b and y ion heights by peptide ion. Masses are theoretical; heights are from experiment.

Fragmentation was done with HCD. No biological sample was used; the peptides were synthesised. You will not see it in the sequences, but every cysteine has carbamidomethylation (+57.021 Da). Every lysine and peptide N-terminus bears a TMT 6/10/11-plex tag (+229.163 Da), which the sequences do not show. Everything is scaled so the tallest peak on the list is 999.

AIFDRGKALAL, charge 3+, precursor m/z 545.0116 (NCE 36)
<peaks>
132.102 120 <y1>
203.139 150 <y2>
301.207 200 <b1>
316.223 20 <y3>
414.291 260 <b2>
416.748 200 <b5²⁺>
445.258 30 <b6²⁺>
479.324 999 <y7²⁺>
536.837 20 <y8²⁺>
561.360 150 <b3>
610.372 140 <y9²⁺>
623.887 40 <b7²⁺>
659.406 50 <b8²⁺>
666.914 200 <y10²⁺>
676.387 490 <b4>
715.948 40 <b9²⁺>
801.540 140 <y6>
</peaks>

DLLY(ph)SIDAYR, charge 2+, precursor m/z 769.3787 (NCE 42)
<peaks>
175.119 629 <y1>
338.182 130 <y2>
345.197 779 <b1>
409.219 999 <y3>
458.281 400 <b2>
524.246 100 <y4>
571.365 400 <b3>
637.330 20 <y5>
724.362 60 <y6>
814.395 150 <b4>
901.427 120 <b5>
967.392 30 <y7>
1014.511 10 <b6>
1080.476 20 <y8>
1129.538 90 <b7>
1193.560 60 <y9>
1200.575 10 <b8>
1363.638 10 <b9>
</peaks>

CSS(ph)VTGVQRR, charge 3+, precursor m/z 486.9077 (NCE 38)
<peaks>
175.119 999 <y1>
230.143 100 <y3²⁺>
279.677 60 <y4²⁺>
308.188 240 <y5²⁺>
331.220 40 <y2>
358.712 240 <y6²⁺>
390.201 330 <b1>
408.246 250 <y7²⁺>
459.279 170 <y3>
615.369 130 <y5>
716.416 100 <y6>
</peaks>

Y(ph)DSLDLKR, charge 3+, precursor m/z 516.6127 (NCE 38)
<peaks>
175.119 290 <y1>
266.692 40 <y2²⁺>
323.234 999 <y3²⁺>
380.748 90 <y4²⁺>
437.290 40 <y5²⁺>
473.200 50 <b1>
480.806 420 <y6²⁺>
538.319 30 <y7²⁺>
588.227 230 <b2>
645.461 20 <y3>
675.259 140 <b3>
687.360 170 <b7²⁺>
788.343 40 <b4>
903.370 240 <b5>
1016.454 10 <b6>
</peaks>

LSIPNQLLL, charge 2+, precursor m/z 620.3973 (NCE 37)
<peaks>
245.186 70 <y2>
343.254 30 <b1>
430.286 140 <b2>
543.370 999 <b3>
754.466 190 <b5>
882.525 260 <b6>
995.609 40 <b7>
</peaks>

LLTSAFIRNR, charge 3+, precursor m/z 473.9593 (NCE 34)
<peaks>
175.119 999 <y1>
343.254 500 <b1>
456.338 999 <b2>
539.312 999 <y9²⁺>
557.386 500 <b3>
566.358 500 <b8²⁺>
623.379 999 <b9²⁺>
644.418 999 <b4>
715.455 999 <b5>
</peaks>

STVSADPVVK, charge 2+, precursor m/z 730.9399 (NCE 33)
<peaks>
317.202 100 <b1>
376.276 280 <y1>
418.250 110 <b2>
475.344 140 <y2>
517.318 140 <b3>
574.413 10 <y3>
604.350 90 <b4>
671.465 999 <y4>
675.387 80 <b5>
786.492 60 <y5>
790.414 859 <b6>
857.529 30 <y6>
887.467 10 <b7>
944.561 80 <y7>
986.536 50 <b8>
1043.630 20 <y8>
1085.604 50 <b9>
1144.677 30 <y9>
</peaks>

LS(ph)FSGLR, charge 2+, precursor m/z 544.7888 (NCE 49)
<peaks>
175.119 999 <y1>
288.203 70 <y2>
343.254 330 <b1>
345.224 60 <y3>
510.253 20 <b2>
579.325 80 <y5>
</peaks>

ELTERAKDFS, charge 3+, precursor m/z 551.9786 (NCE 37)
<peaks>
253.118 91 <y2>
359.213 727 <b1>
429.748 454 <b5²⁺>
472.297 908 <b2>
476.774 636 <y6²⁺>
541.296 91 <y7²⁺>
573.345 999 <b3>
591.819 182 <y8²⁺>
648.361 908 <y9²⁺>
701.409 182 <b8²⁺>
702.387 818 <b4>
725.403 454 <y4>
796.440 727 <y5>
</peaks>